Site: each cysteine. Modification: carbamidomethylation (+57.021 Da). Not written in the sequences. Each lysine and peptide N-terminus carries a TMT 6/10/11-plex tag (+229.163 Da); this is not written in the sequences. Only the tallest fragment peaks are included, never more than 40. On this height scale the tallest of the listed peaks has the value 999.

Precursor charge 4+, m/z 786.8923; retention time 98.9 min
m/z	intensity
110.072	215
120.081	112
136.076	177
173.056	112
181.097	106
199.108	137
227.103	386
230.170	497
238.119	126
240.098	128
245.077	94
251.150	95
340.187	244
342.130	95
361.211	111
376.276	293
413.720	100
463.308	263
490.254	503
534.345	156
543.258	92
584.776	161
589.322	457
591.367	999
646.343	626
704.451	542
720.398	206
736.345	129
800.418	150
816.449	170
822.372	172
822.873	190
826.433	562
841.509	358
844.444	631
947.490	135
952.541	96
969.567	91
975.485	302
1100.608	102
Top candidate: MEVGPTMVGDEQSDPELMQHLGASK
Estimated probability: 0.99
Close rivals: n/a
PTMs: only the fixed ones | Formula: C127[13C]8H220N32[15N]2O45S3 | Matched intensity: 86% | Backbone bonds with an ion: 15 of 24 | Neutral mass: 3143.540 Da | Stretches of unproven order: P5-T6, V8-D14, P15-L17
Explained peaks:
ion	m/z
Imm-H	110.072
internal-GD	173.056
internal-PT-H2O	181.097
internal-PT	199.108
internal-PE	227.103
tag ion	230.170
internal-DE	245.077
internal-HL	251.150
internal-PEL	340.187
internal-DPE	342.130
b1+	361.211
y1+	376.276
y2+	463.308
b2+	490.254
y3+	534.345
b3+	589.322
y4+	591.367
b4+	646.343
y5+	704.451
y11++	720.398
internal-PELMQH	736.345
a6+	816.449
b6-H2O+	826.433
y6+	841.509
b6+	844.444
a7+	947.490
y7-NH3+	952.541
y7+	969.567
b7+	975.485
y8+	1100.608

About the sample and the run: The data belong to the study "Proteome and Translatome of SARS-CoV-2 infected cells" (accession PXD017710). Sample from Homo sapiens. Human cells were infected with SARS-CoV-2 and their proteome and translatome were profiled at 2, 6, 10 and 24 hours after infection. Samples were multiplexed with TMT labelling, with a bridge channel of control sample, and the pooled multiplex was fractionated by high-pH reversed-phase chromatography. Sample conditions: run type: fraction series; material: cells; fraction: 3. Protease for the digest: trypsin. The spectra come from Q Exactive HF, and fragmentation was by HCD.